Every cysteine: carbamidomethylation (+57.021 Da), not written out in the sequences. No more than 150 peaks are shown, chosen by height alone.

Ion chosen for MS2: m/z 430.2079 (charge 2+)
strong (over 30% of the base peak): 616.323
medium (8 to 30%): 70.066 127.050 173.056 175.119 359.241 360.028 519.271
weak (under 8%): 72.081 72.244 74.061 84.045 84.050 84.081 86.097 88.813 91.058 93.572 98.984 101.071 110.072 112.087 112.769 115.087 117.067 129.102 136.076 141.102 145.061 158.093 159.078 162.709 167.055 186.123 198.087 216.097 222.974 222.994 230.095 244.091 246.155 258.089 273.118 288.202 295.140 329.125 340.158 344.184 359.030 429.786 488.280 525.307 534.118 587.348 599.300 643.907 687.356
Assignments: 175.119 is y1 +R; 288.202 is y2 +I; 359.241 is y3 +A; 519.271 is y4 +C; 616.323 is y5 +P; 687.356 is y6 +A; 344.184 is y6^2; 173.056 is b2 +GD; 244.091 is b3 +A; 158.093 is y1-NH3; 599.300 is y5-NH3; 145.061 is a2; 216.097 is a3; 230.095 is int(PC-CO); 258.089 is int(PC); 329.125 is int(APC); 70.066 is imm(P); 86.097 is imm(L/I); 112.087 is imm(R-NH3)
Best match: GDAPCAIR 0.99
Molecular formula: C34H58N12O12S | Precursor mass error: -0.6 ppm | Explained intensity: 71% | Cleavages seen: 6 of 7 | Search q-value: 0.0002 | Precursor neutral mass: 858.401 Da | Cleavage: one end was not made by the enzyme | Residues the ladder does not order: G1-D2

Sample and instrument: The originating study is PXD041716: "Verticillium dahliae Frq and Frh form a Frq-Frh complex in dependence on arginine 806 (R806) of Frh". The specimen is from Verticillium dahliae JR2. Conditions of this sample: strain: JR2; material: mycelium; medium: simulated xylem medium; time: 2 days; extract: GFP pull-down eluate. Protein cleavage by trypsin. Analysis was carried out on Q Exactive HF. Fragments with a clear isotope pattern were recalculated as singly charged ions.